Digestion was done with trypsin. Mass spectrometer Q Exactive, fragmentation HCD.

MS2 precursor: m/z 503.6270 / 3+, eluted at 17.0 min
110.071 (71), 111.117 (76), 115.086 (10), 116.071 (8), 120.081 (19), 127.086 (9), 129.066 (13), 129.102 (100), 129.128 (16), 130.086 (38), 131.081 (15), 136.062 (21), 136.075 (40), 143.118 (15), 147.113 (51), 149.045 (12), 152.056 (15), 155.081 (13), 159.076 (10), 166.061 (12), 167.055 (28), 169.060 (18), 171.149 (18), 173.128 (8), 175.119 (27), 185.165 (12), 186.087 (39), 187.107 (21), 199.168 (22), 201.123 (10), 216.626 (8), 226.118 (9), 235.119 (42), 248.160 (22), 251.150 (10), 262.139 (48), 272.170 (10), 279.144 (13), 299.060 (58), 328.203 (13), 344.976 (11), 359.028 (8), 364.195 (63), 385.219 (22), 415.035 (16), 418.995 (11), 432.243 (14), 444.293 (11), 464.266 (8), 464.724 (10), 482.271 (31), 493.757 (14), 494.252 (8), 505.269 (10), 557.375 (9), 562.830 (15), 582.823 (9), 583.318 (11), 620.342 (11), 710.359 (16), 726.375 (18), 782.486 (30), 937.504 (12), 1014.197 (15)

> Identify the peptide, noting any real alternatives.
IRDARDPQLVIGR, 99%

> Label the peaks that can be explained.
y1 at 175.119; y4 at 444.293; y5 at 557.375; y7 at 782.486; y10²⁺ at 562.830; y11²⁺ at 620.342; b3 at 385.219; b6²⁺ at 364.195; b10²⁺ at 582.823; b2-NH3²⁺ at 127.086; b6-NH3 at 710.359

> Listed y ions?
y1, y4, y5, y7, y10 and y11.

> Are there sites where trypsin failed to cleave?
The count is 2, after R2 and R5.